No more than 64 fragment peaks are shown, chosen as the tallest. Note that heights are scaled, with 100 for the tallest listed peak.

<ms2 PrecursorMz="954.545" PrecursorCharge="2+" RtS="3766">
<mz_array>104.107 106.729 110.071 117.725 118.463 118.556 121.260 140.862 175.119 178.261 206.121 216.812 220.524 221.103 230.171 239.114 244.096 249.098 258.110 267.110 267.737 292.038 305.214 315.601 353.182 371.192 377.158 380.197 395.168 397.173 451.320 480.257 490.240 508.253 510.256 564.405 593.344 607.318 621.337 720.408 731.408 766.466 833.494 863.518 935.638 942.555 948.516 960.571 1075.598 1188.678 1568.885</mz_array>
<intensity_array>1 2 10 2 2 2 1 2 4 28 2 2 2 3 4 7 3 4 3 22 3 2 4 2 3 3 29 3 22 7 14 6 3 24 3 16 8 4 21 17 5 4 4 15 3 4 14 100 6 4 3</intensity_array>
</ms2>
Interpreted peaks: 110.07 (Imm-H); 239.11 (a2); 249.10 (b2-H2O); 258.11 (internal EQ); 267.11 (b2); 305.21 (whole tag); 353.18 (internal EQI-H2O); 371.19 (internal EQI); 377.16 (b3-H2O); 395.17 (b3); 397.17 (internal DPPS); 451.32 (y1); 480.26 (a4); 490.24 (b4-H2O); 508.25 (b4); 510.26 (internal PPSDL); 564.41 (y2); 593.34 (a5); 621.34 (b5); 720.41 (b6); 766.47 (y4); 833.49 (b7); 863.52 (y5); 942.56 (y6-H2O); 948.52 (b8); 960.57 (y6); 1075.60 (y7); 1188.68 (y8)
Rank 1: HEQILVLDPPSDLK[TMTpro] (prob. 0.99)
Mods: a TMTpro tag on K14 | Explained intensity: 81% | Backbone bonds with an ion: 11 of 13 | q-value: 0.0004 | Precursor neutral mass: 1907.075 Da

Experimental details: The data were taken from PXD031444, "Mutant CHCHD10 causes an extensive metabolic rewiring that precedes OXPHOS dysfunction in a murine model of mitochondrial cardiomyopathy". Source species: Mus musculus. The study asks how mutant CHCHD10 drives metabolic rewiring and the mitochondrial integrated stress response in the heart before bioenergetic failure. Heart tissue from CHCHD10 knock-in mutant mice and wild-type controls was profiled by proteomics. Digestion protease: trypsin. Note that the data were acquired on Orbitrap Fusion Lumos with HCD fragmentation.